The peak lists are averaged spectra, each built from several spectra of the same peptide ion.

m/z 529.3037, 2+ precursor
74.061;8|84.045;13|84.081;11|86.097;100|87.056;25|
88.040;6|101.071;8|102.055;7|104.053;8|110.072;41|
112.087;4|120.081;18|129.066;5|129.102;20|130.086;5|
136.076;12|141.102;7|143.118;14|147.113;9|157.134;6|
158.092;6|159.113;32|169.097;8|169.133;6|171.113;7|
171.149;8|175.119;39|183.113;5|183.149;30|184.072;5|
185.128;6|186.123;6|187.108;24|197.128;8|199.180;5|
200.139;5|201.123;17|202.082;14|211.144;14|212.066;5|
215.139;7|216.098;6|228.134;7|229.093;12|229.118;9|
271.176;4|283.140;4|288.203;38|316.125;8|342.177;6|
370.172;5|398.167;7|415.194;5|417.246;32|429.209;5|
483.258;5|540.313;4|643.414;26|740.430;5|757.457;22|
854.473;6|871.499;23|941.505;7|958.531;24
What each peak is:
immonium L/I	86.097
y1	175.119
y2	288.203
y3	417.246
a2	159.113
y5	643.414
immonium N	87.056
b2	187.108
y8	958.531
y7	871.499
y6	757.457
internal SN	202.082
immonium E-H2O	84.045
internal NN	229.093
b2-H2O	169.097
internal SNN	316.125
y8-NH3	941.505
immonium E	102.055
internal NL	228.134
b4-NH3	398.167
y1-NH3	158.092
internal NNL	342.177
y7-NH3	854.473
internal SN-H2O	184.072
b4	415.194
internal SNNL	429.209
internal NL-CO	200.139
y6-NH3	740.430
b3-H2O	283.140
y2-NH3	271.176
immonium R-NH3	112.087
Assignment: VSNNLLELR (confidence 99%)
PTMs: none | Elemental formula: C45H80N14O15 | Intensity explained: 61% | Backbone bonds with an ion: 7 of 8 | Residues the ladder does not order: none

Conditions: This sample is of Escherichia coli origin. Fragmentation method: HCD.